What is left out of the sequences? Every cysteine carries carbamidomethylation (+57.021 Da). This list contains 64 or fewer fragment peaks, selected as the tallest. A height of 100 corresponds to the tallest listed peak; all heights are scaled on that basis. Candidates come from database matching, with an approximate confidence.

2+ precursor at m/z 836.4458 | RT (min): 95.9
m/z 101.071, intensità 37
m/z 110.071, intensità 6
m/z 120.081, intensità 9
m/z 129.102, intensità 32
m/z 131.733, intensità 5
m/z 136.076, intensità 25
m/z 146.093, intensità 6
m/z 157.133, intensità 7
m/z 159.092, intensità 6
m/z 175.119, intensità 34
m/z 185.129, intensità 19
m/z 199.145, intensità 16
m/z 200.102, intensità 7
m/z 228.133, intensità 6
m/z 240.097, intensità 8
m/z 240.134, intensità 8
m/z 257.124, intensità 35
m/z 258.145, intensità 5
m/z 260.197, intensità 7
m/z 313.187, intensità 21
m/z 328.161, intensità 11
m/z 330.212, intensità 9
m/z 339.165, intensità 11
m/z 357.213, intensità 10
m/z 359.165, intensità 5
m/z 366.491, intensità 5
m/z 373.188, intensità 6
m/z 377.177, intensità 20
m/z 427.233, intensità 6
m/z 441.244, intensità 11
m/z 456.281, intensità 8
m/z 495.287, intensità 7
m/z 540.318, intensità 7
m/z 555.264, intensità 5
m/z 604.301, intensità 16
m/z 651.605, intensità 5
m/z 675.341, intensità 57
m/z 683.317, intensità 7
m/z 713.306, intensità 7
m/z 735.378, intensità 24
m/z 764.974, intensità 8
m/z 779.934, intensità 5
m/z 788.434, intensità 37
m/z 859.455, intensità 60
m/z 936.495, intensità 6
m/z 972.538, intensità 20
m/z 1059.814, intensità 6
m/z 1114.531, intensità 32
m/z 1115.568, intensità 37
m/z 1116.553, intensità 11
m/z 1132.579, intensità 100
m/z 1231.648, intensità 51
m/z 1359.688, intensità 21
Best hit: LAQQVCLAIANISDR (firm)
Chemical formula: C70H122N22O23S
Calculated monoisotopic mass: 1670.8774 Da
Bonds covered: 11 of 14
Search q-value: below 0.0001
Source protein: Condensin complex subunit 1 (Ncapd2, Q8K2Z4)
What each peak is:
m/z 101.071, intensità 37 immonium Q
m/z 110.071, intensità 6 ?
m/z 120.081, intensità 9 ?
m/z 129.102, intensità 32 ?
m/z 131.733, intensità 5 ?
m/z 136.076, intensità 25 ?
m/z 146.093, intensità 6 ?
m/z 157.133, intensità 7 a2+
m/z 159.092, intensità 6 ?
m/z 175.119, intensità 34 y1+
m/z 185.129, intensità 19 b2+
m/z 199.145, intensità 16 ?
m/z 200.102, intensità 7 internal AQ
m/z 228.133, intensità 6 internal QV
m/z 240.097, intensità 8 ?
m/z 240.134, intensità 8 ?
m/z 257.124, intensità 35 internal QQ
m/z 258.145, intensità 5 ?
m/z 260.197, intensità 7 ?
m/z 313.187, intensità 21 b3+
m/z 328.161, intensità 11 internal AQQ
m/z 330.212, intensità 9 ?
m/z 339.165, intensità 11 ?
m/z 357.213, intensità 10 ?
m/z 359.165, intensità 5 y3-H2O+
m/z 366.491, intensità 5 ?
m/z 373.188, intensità 6 internal VCL
m/z 377.177, intensità 20 y3+
m/z 427.233, intensità 6 ?
m/z 441.244, intensità 11 b4+
m/z 456.281, intensità 8 ?
m/z 495.287, intensità 7 ?
m/z 540.318, intensità 7 b5+
m/z 555.264, intensità 5 ?
m/z 604.301, intensità 16 y5+
m/z 651.605, intensità 5 ?
m/z 675.341, intensità 57 y6+
m/z 683.317, intensità 7 b6-NH3+
m/z 713.306, intensità 7 ?
m/z 735.378, intensità 24 y13-H2O++
m/z 764.974, intensità 8 ?
m/z 779.934, intensità 5 ?
m/z 788.434, intensità 37 y7+
m/z 859.455, intensità 60 y8+
m/z 936.495, intensità 6 ?
m/z 972.538, intensità 20 y9+
m/z 1059.814, intensità 6 ?
m/z 1114.531, intensità 32 ?
m/z 1115.568, intensità 37 y10-NH3+
m/z 1116.553, intensità 11 ?
m/z 1132.579, intensità 100 y10+
m/z 1231.648, intensità 51 y11+
m/z 1359.688, intensità 21 y12+

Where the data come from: Species sampled: Mus musculus. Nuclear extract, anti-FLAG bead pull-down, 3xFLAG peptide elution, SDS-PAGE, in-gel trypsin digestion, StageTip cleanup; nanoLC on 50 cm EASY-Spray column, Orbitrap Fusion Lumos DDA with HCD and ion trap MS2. Recorded for this sample: strain: E14 embryonic stem cells; material: nuclear extract; genotype: endogenous N-terminal FLAG-HA-tagged Kat6b; treatment: FLAG affinity purification, bait KAT6B; extract: anti-FLAG pull-down eluate, in-gel trypsin digest. The peptides result from digestion with trypsin. Fragmentation was carried out by HCD, with Orbitrap Fusion Lumos as the instrument.